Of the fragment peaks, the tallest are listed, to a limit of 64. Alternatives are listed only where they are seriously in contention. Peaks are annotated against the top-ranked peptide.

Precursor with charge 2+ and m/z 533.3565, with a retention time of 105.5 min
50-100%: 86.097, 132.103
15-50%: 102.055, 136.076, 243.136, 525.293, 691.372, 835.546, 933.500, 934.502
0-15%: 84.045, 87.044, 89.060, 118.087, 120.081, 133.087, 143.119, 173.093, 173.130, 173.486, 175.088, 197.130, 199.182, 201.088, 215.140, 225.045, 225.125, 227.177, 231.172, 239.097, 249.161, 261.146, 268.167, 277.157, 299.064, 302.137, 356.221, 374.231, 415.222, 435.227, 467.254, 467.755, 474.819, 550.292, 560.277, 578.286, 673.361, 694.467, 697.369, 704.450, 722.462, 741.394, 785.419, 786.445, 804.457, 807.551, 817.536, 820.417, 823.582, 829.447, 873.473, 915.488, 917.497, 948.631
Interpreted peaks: immonium E-H2O (84.05), immonium L/I (86.10), a1 (102.06), y1 (118.09), a2 (215.14), b2-H2O (225.13), y2 (231.17), b2 (243.14), b8++ (474.82), a6 (694.47), b6-H2O (704.45), b6 (722.46), a7 (807.55), b7-H2O (817.54), y7 (823.58), b7 (835.55), b8 (948.63)
First choice: ELPRLLLLV
ID confidence: strong
Lower-ranked matches: -
Modified residues: none
Formula: C51H92N12O12
Calculated mass: 1064.6958 Da
Precursor error: +2.5 ppm
Cleavages seen: 4 of 8
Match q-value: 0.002
Protein's organism: Homo sapiens
Observed mass: 1064.698 Da
Residues the ladder does not order: E1-L2, P3-L6

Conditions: organism=Homo sapiens. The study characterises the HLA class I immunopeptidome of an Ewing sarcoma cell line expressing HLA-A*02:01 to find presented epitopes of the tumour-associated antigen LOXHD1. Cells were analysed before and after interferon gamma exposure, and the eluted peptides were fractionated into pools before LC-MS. Sample details: run type: fraction series; strain: SK-N-MC expressing HLA-A*02:01; material: cells; health: Ewing sarcoma; treatment: interferon gamma; dose: 100 IU/mL; time: 24 h; extract: HLA class I peptides (bb7.2 immunoprecipitation); fraction: 1. These peptides were analyzed without prior protease digestion. The peptide ions were fragmented by HCD; the mass spectrometer was Orbitrap Fusion.